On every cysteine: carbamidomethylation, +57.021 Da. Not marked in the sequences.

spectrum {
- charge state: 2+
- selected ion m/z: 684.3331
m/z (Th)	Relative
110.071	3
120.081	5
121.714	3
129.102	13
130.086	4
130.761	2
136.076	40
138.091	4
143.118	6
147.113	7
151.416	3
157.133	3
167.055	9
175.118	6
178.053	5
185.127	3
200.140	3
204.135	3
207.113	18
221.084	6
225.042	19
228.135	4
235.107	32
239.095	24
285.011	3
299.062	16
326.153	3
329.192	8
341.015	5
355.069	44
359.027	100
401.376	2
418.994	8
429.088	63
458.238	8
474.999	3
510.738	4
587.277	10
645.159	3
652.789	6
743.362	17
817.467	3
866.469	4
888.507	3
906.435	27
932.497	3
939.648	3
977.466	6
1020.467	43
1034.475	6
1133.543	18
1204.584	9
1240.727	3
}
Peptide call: YALNYK[Formyl]EEGPR (confidence 90%)
Mods: formylation on K6 | Chemical formula: C61H90N16O20 | Matched intensity: 37% | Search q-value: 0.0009 | From protein: S1/P1 Nuclease (SAMN05444388_110104, A0A1M5SRC4) | Species: Flavobacterium johnsoniae | Order not fixed by the main ion series: G9-P10
Explained peaks:
| m/z | ion |
|---|---|
| 1020.467 | y8 |
| 136.076 | Imm-Y |
| 235.107 | b2 |
| 906.435 | y7 |
| 207.113 | a2 |
| 1133.543 | y9 |
| 743.362 | y6 |
| 587.277 | y5 |
| 1204.584 | y10 |
| 329.192 | y3 |
| 458.238 | y4 |
| 175.118 | y1 |
| 510.738 | y8++ |

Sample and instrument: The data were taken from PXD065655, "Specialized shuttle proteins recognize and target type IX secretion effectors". The sample under study is from Flavobacterium johnsoniae. Protease for the digest: trypsin. For these measurements the instrument was Q Exactive Plus. Multiply charged fragments may be listed at their singly charged m/z, since the data were charge-deconvoluted.